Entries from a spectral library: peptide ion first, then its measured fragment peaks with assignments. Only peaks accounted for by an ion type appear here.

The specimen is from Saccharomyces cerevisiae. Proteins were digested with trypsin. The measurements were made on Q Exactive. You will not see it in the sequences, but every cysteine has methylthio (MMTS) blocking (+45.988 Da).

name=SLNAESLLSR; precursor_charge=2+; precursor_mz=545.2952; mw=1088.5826
84.0449, int 0.01 <immonium E-H2O>
86.0967, int 1.00 <immonium L/I>
87.0556, int 0.08 <immonium N>
102.0551, int 0.01 <immonium E>
158.0921, int 0.04 <y1-NH3>
173.1280, int 0.34 <a2>
175.1181, int 0.06 <y1>
186.0866, int 0.03 <int. NA>
199.1798, int 0.61 <int. LL-CO>
201.1223, int 0.08 <b2>
227.1748, int 0.09 <int. LL>
262.1513, int 0.03 <y2>
315.1302, int 0.01 <int. NAE>
315.1646, int 0.03 <b3>
375.2351, int 0.03 <y3>
488.3143, int 0.01 <y4>
575.3500, int 0.11 <y5>
704.3907, int 0.11 <y6>
775.4263, int 0.13 <y7>
872.4413, int 0.03 <y8-NH3>
889.4673, int 0.18 <y8>
P(correct): 0.90

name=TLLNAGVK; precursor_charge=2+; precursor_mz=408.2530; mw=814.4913
72.0813, int 0.10 <immonium V>
74.0605, int 0.11 <a1>
84.0810, int 0.09 <immonium K-NH3>
86.0967, int 0.46 <immonium L/I>
129.1019, int 0.08 <y1-H2O>
130.0858, int 0.05 <y1-NH3>
147.1121, int 0.12 <y1>
187.1434, int 1.00 <a2>
197.1279, int 0.02 <b2-H2O>
199.1799, int 0.09 <int. LL-CO>
215.1383, int 0.15 <b2>
227.1743, int 0.01 <int. LL>
228.1331, int 0.03 <int. LN>
243.1082, int 0.03 <int. NAG>
246.1807, int 0.05 <y2>
303.2020, int 0.06 <y3>
342.1763, int 0.04 <int. NAGV>
356.1903, int 0.04 <int. LNAG>
374.2396, int 0.08 <y4>
471.2553, int 0.01 <y5-NH3>
488.2808, int 0.12 <y5>
601.3646, int 0.46 <y6>
714.4466, int 0.04 <y7>
P(correct): 0.99

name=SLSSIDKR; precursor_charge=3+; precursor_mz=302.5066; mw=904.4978
84.0812, int 0.15 <immonium K-NH3>
86.0969, int 1.00 <immonium L/I>
88.0396, int 0.04 <immonium D>
112.0866, int 0.05 <immonium R-NH3>
157.1081, int 0.01 <y1-H2O>
158.0921, int 0.06 <y1-NH3>
173.1283, int 0.62 <a2>
175.1188, int 0.37 <y1>
183.1135, int 0.02 <b2-H2O>
201.1229, int 0.11 <b2>
266.1656, int 0.06 <y4^2>
270.1443, int 0.01 <b3-H2O>
309.6823, int 0.05 <y5^2>
353.1970, int 0.09 <y6^2>
418.2394, int 0.14 <y3>
531.3246, int 0.09 <y4>
618.3547, int 0.05 <y5>
705.3850, int 0.02 <y6>
P(correct): 0.99